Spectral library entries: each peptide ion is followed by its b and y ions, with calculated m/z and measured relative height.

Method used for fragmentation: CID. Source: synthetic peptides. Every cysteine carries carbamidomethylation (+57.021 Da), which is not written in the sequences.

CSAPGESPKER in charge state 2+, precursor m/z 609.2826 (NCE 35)
175.119	2	y1+
248.070	7	b2+
319.107	17	b3+
450.233	78	y8++
485.751	42	y9++
529.267	28	y10++
529.309	28	y4+
616.341	27	y5+
745.384	6	y6+
802.405	6	y7+
899.458	100	y8+
970.495	10	y9+
1043.446	4	b10+
1057.527	3	y10+

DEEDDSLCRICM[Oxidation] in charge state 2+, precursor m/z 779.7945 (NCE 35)
245.077	5	b2+
326.084	45	y2+
374.119	4	b3+
439.168	15	y3+
478.212	1	y7++
489.146	4	b4+
535.725	1	y8++
560.714	2	b9++
593.238	1	y9++
595.269	31	y4+
604.173	8	b5+
617.256	3	b10++
657.760	18	y10++
691.205	9	b6+
697.272	22	b11++
722.281	9	y11++
755.300	41	y5+
804.289	9	b7+
868.384	15	y6+
955.416	16	y7+
964.320	11	b8+
1070.443	10	y8+
1120.421	24	b9+
1185.470	8	y9+
1233.505	100	b10+
1314.512	2	y10+
1393.536	24	b11+

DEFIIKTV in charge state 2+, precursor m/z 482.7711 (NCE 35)
219.134	58	y2+
245.077	61	b2+
287.202	1	y5++
347.229	58	y3+
360.736	17	y6++
392.145	68	b3+
424.232	10	b7++
425.258	4	y7++
460.313	100	y4+
505.229	69	b4+
573.397	68	y5+
618.313	79	b5+
720.465	90	y6+
746.408	44	b6+
847.456	35	b7+
849.508	1	y7+

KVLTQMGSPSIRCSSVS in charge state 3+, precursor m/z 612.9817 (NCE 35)
205.118	1	y2+
228.171	1	b2+
285.684	1	b5++
292.150	1	y3+
341.255	2	b3+
348.161	1	y6++
351.204	1	b6++
379.182	1	y4+
379.715	1	b7++
404.703	1	y7++
423.231	3	b8++
442.302	2	b4+
448.219	1	y8++
471.758	1	b9++
496.745	16	y9++
515.273	1	b10++
539.213	21	y5+
540.261	6	y10++
568.772	12	y11++
570.361	4	b5+
571.816	17	b11++
634.292	2	y12++
649.866	5	b12++
695.314	4	y6+
698.321	1	y13++
701.401	2	b6+
729.881	2	b13++
748.845	2	y14++
758.423	3	b7+
773.397	15	b14++
805.387	2	y15++
808.398	44	y7+
816.913	42	b15++
845.455	10	b8+
854.921	9	y16++
866.448	100	b16++
895.430	1	y8+
942.508	1	b9+
992.483	3	y9+
1029.540	1	b10+
1079.515	1	y10+
1136.536	1	y11+
1142.624	1	b11+
1609.767	1	y15+

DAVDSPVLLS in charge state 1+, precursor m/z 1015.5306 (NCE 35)
286.140	1	b3+
332.218	1	y3+
401.167	1	b4+
431.286	1	y4+
488.199	1	b5+
528.339	7	y5+
585.251	1	b6+
615.371	2	y6+
684.320	6	b7+
730.398	1	y7+
797.404	26	b8+
829.467	1	y8+
900.504	1	y9+
910.488	100	b9+

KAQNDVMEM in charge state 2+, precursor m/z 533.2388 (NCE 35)
150.058	1	y1+
200.139	1	b2+
279.101	18	y2+
279.138	18	b5++
328.198	5	b3+
394.192	4	b7++
410.141	22	y3+
442.241	4	b4+
458.713	43	b8++
509.210	5	y4+
557.268	6	b5+
624.237	3	y5+
656.336	42	b6+
738.280	5	y6+
787.377	78	b7+
866.338	2	y7+
916.419	100	b8+
937.375	1	y8+

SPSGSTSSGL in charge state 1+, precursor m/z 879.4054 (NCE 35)
272.124	3	b3+
276.155	7	y3+
329.146	24	b4+
363.187	41	y4+
416.178	43	b5+
464.235	51	y5+
517.225	78	b6+
551.267	50	y6+
604.257	49	b7+
608.289	62	y7+
691.289	66	b8+
695.321	100	y8+
748.311	66	b9+
792.373	53	y9+

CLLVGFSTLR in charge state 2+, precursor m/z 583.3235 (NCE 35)
175.119	2	y1+
274.122	22	b2+
288.203	4	y2+
387.206	67	b3+
389.251	7	y3+
390.224	2	y7++
446.766	2	y8++
476.283	13	y4+
486.274	41	b4+
503.308	2	y9++
543.296	9	b5+
623.351	14	y5+
680.373	100	y6+
690.364	9	b6+
777.396	4	b7+
779.441	60	y7+
878.444	1	b8+
892.525	50	y8+
991.528	2	b9+
1005.609	1	y9+

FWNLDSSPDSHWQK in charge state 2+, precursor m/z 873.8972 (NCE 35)
275.171	2	y2+
334.155	31	b2+
448.198	33	b3+
449.214	11	y7++
461.251	21	y3+
492.730	1	y8++
536.246	2	y9++
561.282	16	b4+
593.760	5	y10++
598.310	13	y4+
643.775	1	b11++
650.302	5	y11++
676.309	30	b5+
685.342	43	y5+
707.323	62	y12++
736.815	2	b12++
763.341	10	b6+
800.363	28	y13++
800.369	28	y6+
800.844	28	b13++
850.373	20	b7+
897.421	94	y7+
947.426	1	b8+
984.453	49	y8+
1062.453	9	b9+
1071.485	100	y9+
1149.485	3	b10+
1186.512	91	y10+
1286.544	21	b11+
1299.596	32	y11+
1413.639	27	y12+
1472.623	17	b12+
1599.719	1	y13+
1600.682	11	b13+